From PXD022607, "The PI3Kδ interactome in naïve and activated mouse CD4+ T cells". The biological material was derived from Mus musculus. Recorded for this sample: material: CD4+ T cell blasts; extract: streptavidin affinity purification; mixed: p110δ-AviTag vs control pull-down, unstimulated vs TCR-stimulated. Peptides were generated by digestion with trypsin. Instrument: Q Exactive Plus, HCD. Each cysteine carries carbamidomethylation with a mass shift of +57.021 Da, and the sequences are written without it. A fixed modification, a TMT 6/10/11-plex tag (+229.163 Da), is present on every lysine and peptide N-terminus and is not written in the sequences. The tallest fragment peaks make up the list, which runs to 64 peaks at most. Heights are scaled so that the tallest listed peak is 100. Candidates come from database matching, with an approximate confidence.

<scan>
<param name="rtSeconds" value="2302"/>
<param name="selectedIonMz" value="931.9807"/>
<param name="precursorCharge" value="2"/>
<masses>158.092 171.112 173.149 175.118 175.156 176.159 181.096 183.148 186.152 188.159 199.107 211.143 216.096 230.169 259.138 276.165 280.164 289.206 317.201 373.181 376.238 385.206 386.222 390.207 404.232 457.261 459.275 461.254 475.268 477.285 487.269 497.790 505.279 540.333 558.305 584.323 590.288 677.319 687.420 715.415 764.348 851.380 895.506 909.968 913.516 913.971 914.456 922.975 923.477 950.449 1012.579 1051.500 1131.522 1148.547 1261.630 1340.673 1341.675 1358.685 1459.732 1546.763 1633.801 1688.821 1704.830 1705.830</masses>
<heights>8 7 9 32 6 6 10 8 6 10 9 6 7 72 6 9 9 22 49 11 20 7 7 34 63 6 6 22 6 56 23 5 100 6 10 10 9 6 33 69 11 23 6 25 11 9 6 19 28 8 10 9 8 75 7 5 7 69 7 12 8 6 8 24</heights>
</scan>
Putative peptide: SSTPLPTVSSSAENTR, firm
Modified residues: only the fixed ones; Calculated mass: 1861.9584 Da; Error: -6.2 ppm; Intensity explained: 84%; Cleavages seen: 14 of 15; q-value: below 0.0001; Source protein: Lamina-associated polypeptide 2, isoforms alpha/zeta (Tmpo, Q61033); Residues: 157-172; Species: Mus musculus; Precursor neutral mass: 1861.947 Da
Assigned peaks: 175.118 [y1], 276.165 [y2], 390.207 [y3], 590.288 [y5], 677.319 [y6], 764.348 [y7], 851.380 [y8], 950.449 [y9], 1051.500 [y10], 1148.547 [y11], 1261.630 [y12], 1358.685 [y13], 1459.732 [y14], 1546.763 [y15], 317.201 [b1], 404.232 [b2], 505.279 [b3], 715.415 [b5], 913.516 [b7], 1012.579 [b8], 158.092 [y1-NH3], 259.138 [y2-NH3], 373.181 [y3-NH3], 1131.522 [y11-NH3], 1340.673 [y13-H2O], 386.222 [b2-H2O], 487.269 [b3-H2O], 584.323 [b4-H2O], 895.506 [b7-H2O], 289.206 [a1], 376.238 [a2], 477.285 [a3], 687.420 [a5], 922.975 [parent-H2O(2+)], 923.477 [parent-NH3(2+)], 171.112 [int. TP-CO], 181.096 [int. TP-H2O], 183.148 [int. PL-CO], 199.107 [int. TP], 211.143 [int. PL], 216.096 [int. NT], 385.206 [int. PTVS], 230.169 [tag ion], 1341.675 [y13-H2O+i]